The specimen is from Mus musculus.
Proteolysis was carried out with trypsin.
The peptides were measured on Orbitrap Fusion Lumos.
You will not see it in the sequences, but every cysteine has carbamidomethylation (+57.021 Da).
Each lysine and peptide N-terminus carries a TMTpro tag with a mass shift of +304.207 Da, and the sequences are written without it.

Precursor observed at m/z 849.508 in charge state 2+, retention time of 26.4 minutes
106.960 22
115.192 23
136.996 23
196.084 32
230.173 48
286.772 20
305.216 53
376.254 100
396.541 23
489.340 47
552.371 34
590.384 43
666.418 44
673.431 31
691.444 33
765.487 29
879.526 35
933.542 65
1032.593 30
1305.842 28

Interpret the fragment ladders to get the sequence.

With m/z 849.508 and charge 2+, the precursor has a neutral mass of 1697.001 Da.

Reading the y ions from the C-terminus, with water plus a proton (19.018) as the start:
y2 552.371: +533.353 = a gap that may be K(+304.21) + T (this step gives no order)
y3 666.418: +114.047 = N
y4 765.487: +99.069 = V
y5 879.526: +114.039 = N
Subtracting the last y ion from MH+: 818.48 = a stretch of undetermined residues

Reading from the N-terminal end, the b series starts at a proton (1.007):
b1 376.254: +375.247 = A with the terminal +304.21
b2 489.340: +113.086 = L/I
b3 590.384: +101.044 = T
b4 691.444: +101.060 = T
b6 933.542: +242.098 = a gap that may be N + Q (this step gives no order)
b7 1032.593: +99.051 = V
(MH+ - H2O) less the final b ion: 647.41 = a stretch of undetermined residues

b 691.444 plus y 879.526 differs from the neutral mass plus two protons by 128.05 = Q

The steps fix ALTTQNVN<gap 533.353>, where a mass stands for residues that they leave open. I and L are not distinguished.

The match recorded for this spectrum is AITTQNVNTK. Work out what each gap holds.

533.353: TK(tmtpro), 533.350 by calculation
Peptide mass: 1696.997 Da (calculated).

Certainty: near certain, 99%
Interpreted peaks:
| m/z | ion |
|---|---|
| 552.371 | y2 |
| 666.418 | y3 |
| 765.487 | y4 |
| 879.526 | y5 |
| 376.254 | b1 |
| 489.340 | b2 |
| 590.384 | b3 |
| 691.444 | b4 |
| 933.542 | b6 |
| 1032.593 | b7 |
| 673.431 | b4-H2O |
| 305.216 | whole tag |